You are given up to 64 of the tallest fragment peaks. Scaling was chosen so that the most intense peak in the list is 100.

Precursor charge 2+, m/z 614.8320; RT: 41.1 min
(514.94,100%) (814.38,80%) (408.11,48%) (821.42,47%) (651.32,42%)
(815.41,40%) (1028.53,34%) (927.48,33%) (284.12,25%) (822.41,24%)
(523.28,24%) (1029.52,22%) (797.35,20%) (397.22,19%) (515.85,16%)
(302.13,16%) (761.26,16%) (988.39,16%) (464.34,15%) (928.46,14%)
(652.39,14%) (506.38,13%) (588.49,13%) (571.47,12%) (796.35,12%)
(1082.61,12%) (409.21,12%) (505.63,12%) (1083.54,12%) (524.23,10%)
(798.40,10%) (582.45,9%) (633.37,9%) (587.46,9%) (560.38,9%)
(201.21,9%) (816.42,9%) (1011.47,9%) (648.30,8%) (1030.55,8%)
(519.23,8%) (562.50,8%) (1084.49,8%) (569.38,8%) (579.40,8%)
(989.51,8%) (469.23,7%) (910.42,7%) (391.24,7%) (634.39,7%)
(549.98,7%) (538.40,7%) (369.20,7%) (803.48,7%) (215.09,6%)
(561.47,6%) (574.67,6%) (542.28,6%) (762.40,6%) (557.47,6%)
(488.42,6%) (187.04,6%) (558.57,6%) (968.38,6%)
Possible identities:
1) SLTLYKDFNK | confident
Chemical formula: C57H89N13O17
Precursor mass error: -0.4 ppm
Cleavages seen: 9 of 9
Precursor neutral mass: 1227.649 Da
Residues the ladder does not order: none
Marked peaks: y3 at 408.11 | y4 at 523.28 | y5 at 651.32 | y6 at 814.38 | y7 at 927.48 | y7(2+) at 464.34 | y8 at 1028.53 | y8(2+) at 514.94 | y9(2+) at 571.47 | b2 at 201.21 | b3 at 302.13 | b7 at 821.42 | b8 at 968.38 | b9 at 1082.61 | y3-NH3 at 391.24 | y6-H2O at 796.35 | y6-NH3 at 797.35 | y7-NH3 at 910.42 | y8-NH3 at 1011.47 | b3-H2O at 284.12 | b4-H2O at 397.22 | b5-H2O at 560.38 | b7-H2O at 803.48 | y3 M+1 at 409.21 | y4 M+1 at 524.23 | y5 M+1 at 652.39 | y6-NH3 M+1 at 798.40 | y6 M+1 at 815.41 | b7 M+1 at 822.41 | y7 M+1 at 928.46 | y8 M+1 at 1029.52

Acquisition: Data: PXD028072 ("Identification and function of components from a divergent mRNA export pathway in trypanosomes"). Derived from Trypanosoma cruzi Dm28c. Sample conditions: strain: Dm28c; genotype: wild type. The sample was digested using trypsin. Measurements were performed with LTQ Orbitrap XL ETD as the instrument. Low-resolution MS/MS; allow 0.5 m/z on fragment masses.